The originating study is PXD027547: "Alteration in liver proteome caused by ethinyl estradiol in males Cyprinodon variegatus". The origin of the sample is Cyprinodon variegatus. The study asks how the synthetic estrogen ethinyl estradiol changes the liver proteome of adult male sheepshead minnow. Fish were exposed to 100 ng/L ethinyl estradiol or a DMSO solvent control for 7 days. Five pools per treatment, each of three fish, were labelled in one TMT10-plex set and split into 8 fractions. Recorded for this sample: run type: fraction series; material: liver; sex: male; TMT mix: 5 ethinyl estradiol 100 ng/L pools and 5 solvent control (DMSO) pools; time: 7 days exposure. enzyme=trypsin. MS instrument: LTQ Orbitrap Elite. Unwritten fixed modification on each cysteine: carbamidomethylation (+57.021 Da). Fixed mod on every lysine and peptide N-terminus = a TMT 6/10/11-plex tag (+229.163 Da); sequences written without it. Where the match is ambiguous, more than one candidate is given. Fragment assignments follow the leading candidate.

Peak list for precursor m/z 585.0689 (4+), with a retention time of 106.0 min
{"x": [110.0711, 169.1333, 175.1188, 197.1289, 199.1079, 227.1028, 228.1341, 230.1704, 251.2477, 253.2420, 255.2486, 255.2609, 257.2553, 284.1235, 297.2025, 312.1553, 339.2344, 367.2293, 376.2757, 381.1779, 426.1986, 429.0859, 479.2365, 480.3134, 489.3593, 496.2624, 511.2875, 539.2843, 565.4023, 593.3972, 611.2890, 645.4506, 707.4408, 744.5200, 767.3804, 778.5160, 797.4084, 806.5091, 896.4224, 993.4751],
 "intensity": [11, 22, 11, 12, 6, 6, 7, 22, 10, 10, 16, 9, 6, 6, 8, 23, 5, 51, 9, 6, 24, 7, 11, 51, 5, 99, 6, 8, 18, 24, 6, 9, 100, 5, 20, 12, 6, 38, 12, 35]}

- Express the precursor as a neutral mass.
  In daltons, 2336.246, from (m/z − 1.00728) × 4.

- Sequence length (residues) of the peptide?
  19 residues in total.

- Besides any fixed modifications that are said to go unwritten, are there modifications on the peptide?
  No, none.

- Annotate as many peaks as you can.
  y1 +R at 175.1188, y4 +PSH at 496.2624, y5 +D at 611.2890, y7 +GV at 767.3804, y8 +E at 896.4224, y9 +P at 993.4751, b1 +H at 367.2293, b2 +L at 480.3134, b3 +I at 593.3972, b3²⁺ at 297.2025, b4 +N at 707.4408, b5 +V at 806.5091, y4-NH3 at 479.2365, a1 at 339.2344, a3 at 565.4023, a5 at 778.5160, internal VP-CO at 169.1333, internal VP at 197.1289, internal PE-CO at 199.1079, internal PE at 227.1028, internal IN at 228.1341, internal PEG at 284.1235, internal PVD at 312.1553, internal PVDN at 426.1986, internal PVDNL at 539.2843, immonium H at 110.0711, whole tag at 230.1704

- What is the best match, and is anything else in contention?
  HLINVPVDNLPEGVDPSHR, probability 99%

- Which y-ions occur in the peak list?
  y1, y4, y5, y7, y8 and y9.

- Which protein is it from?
  Villin-like (A0A3Q2DU36), residues 795 to 813 (not unique: other genes encoding it, 1).

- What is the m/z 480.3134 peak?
  m/z 480.3134 is identified as b2, representing the first 2 residues (HL), charge 1+.

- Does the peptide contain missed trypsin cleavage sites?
  No missed cleavages.